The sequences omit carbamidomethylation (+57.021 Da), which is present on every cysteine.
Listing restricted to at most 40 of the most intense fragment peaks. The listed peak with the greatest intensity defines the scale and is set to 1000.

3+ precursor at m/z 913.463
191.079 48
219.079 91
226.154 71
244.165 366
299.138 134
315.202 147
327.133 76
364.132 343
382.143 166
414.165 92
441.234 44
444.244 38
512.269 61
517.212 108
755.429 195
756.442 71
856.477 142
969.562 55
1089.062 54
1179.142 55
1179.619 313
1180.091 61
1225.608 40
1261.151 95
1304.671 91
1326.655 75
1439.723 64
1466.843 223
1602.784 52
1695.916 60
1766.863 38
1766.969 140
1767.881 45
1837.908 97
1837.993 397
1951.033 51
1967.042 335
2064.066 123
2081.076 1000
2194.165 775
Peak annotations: 244.165 is y2, 315.202 is y3, 444.244 is y4, 755.429 is y7, 856.477 is y8, 969.562 is y9, 1466.843 is y13, 1695.916 is y15, 1766.969 is y16, 1837.993 is y17, 1967.042 is y18, 2081.076 is y19, 2194.165 is y20, 219.079 is b2, 382.143 is b3, 226.154 is y2-H2O, 2064.066 is y19-NH3, 364.132 is b3-H2O, 299.138 is int(YY-CO), 327.133 is int(YY), 414.165 is int(SYY), 441.234 is int(PTLE), 512.269 is int(PTLEA)
Putative peptide: MSYYLNEAANDLRDLLTPTLEAPK 99%
Formula: C121H192N30O40S
Bonds covered: 15 of 23
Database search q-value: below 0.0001
Species: Sordaria macrospora
Observed mass: 2737.367 Da
Order not shown by the fragments: M1-S2, N10-D11, L12-L15, P18-L20, P23-K24

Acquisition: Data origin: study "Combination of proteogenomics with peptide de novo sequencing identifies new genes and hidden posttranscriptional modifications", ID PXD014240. The material is from Sordaria macrospora. The sample: strain: R19027 (wild type); genotype: wild type; genome: PRJNA391581; material: mycelium; time: 7 days; medium: BMM liquid medium; method: trypsin digestion, pH 8. The protease here was trypsin.